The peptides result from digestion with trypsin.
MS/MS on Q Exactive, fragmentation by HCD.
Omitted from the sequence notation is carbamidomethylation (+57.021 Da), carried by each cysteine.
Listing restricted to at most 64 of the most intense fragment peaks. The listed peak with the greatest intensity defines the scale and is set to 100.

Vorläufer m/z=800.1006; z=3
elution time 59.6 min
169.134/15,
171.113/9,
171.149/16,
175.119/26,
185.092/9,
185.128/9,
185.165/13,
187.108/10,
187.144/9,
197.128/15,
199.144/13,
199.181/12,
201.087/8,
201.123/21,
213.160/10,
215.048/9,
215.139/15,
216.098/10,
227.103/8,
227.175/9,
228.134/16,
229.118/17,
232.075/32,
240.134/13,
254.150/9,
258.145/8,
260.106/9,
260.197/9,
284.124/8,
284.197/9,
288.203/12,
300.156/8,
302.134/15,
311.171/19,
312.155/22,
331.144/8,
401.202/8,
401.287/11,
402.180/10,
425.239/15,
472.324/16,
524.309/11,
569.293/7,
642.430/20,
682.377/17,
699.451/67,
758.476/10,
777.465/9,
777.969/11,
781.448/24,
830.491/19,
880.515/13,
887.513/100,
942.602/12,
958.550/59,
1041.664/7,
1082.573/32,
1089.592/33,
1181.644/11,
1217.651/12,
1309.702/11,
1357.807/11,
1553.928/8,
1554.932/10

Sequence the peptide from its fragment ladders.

The precursor, m/z 800.1006 with charge state 3+, has neutral mass 2397.280 Da.

y series read C-terminus first; origin at water plus a proton (19.018):
y1 175.119: +156.101 = R
y2 288.203: +113.084 = L/I
y3 401.287: +113.084 = L/I
y4 472.324: +71.037 = A
y6 642.430: +170.106 = a gap consistent with A + V, or G + L/I
y7 699.451: +57.021 = G
y8 830.491: +131.040 = M
y9 887.513: +57.022 = G
y10 958.550: +71.037 = A
y11 1089.592: +131.042 = M
y12 1217.651: +128.059 = Q
MH+ minus the last y ion: 1180.64 = an unread stretch

b series, reading in from the N-terminus, initial value a proton (1.007):
b2 258.145: +257.138 = a gap consistent with E + K, or R + T
b ion 569.293: +311.148 = an unread stretch
b ion 682.377: +113.084 = L/I
b ion 781.448: +99.071 = V
b ion 880.515: +99.067 = V
b ion 1082.573: +202.058 = a gap consistent with A + M, or D + S
b ion 1181.644: +99.071 = V
b ion 1309.702: +128.058 = Q

From these steps alone: [257.138][311.148]LVV[202.058]VQMAGMG[170.106]ALLR. I and L are not distinguished.

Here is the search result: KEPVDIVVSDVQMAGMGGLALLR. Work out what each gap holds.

257.138 Da is KE, whose residues add up to 257.138.
311.148 Da is PVD, whose residues add up to 311.148.
202.058 Da is SD, whose residues add up to 202.059.
170.106 Da is GL, whose residues add up to 170.106.
Total: 2397.276 Da calculated, 2397.280 Da from the precursor.

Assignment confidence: 0.99
Peak assignments:
mz,ion
175.119,y1 +R
288.203,y2 +L
401.287,y3 +L
472.324,y4 +A
642.430,y6 +GL
699.451,y7 +G
830.491,y8 +M
887.513,y9 +G
958.550,y10 +A
1089.592,y11 +M
1217.651,y12 +Q
258.145,b2 +KE
569.293,b5 +PVD
682.377,b6 +I
781.448,b7 +V
880.515,b8 +V
1082.573,b10 +SD
1181.644,b11 +V
1309.702,b12 +Q
240.134,b2-H2O
169.134,internal PV-CO
171.113,internal GL
171.149,internal VV-CO
185.128,internal LA
185.165,internal IV-CO
187.108,internal VS
197.128,internal PV
199.144,internal VV
199.181,internal LL-CO
201.123,internal DI-CO
213.160,internal IV
227.103,internal EP
227.175,internal LL
228.134,internal VQ
229.118,internal DI
260.106,internal QM
284.124,internal VSD-H2O
302.134,internal VSD
312.155,internal PVD
331.144,internal QMA
401.202,internal VVSD
425.239,internal PVDI
524.309,internal PVDIV
Likely interfering peptide: ACIGIITNPVNTTVAIAAEVLKK (3+, m/z 799.46): b2 232.075, b4 402.180, y7 758.476, y9 942.602, y10 1041.664, y13 1357.807, y15 1553.928